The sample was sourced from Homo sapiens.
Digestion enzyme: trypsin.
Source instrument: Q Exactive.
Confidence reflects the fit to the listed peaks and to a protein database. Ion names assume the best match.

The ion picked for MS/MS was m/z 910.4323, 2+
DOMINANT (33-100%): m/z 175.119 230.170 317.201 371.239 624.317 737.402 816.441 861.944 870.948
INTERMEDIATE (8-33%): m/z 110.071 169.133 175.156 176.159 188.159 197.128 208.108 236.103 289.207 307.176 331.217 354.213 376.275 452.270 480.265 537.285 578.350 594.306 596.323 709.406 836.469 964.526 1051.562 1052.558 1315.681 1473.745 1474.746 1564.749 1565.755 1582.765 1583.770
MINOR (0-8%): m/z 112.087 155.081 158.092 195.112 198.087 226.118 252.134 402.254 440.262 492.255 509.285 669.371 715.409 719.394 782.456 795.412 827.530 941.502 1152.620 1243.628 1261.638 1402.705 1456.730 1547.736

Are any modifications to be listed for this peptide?
Yes, this peptide has a TMT 6/10/11-plex tag on the N-terminus, carbamidomethylation on C10 and phosphorylation on S11.

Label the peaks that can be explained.
  175.119 y1
  371.239 y3
  317.201 b1
  480.265 b2
  537.285 b3
  624.317 b4
  737.402 b5
  836.469 b6
  964.526 b7
  1051.562 b8
  158.092 y1-NH3
  354.213 y3-NH3
  440.262 y4-H3PO4
  719.394 b5-H2O
  289.207 a1
  452.270 a2
  596.323 a4
  709.406 a5
  112.087 imm. R-NH3
  230.170 cleaved tag
  1052.558 b8 13C

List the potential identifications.
[TMT6plex]-SYGSLVQSAC[Carbamidomethyl]S[Phospho]PVR
Match probability: 0.99
Also possible: nothing close

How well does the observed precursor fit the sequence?
The error is -2.1 ppm relative to the theoretical m/z of 910.4342.

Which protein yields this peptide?
LysM and putative peptidoglycan-binding domain-containing protein 1 (LYSMD1, Q96S90), residues 23 to 36.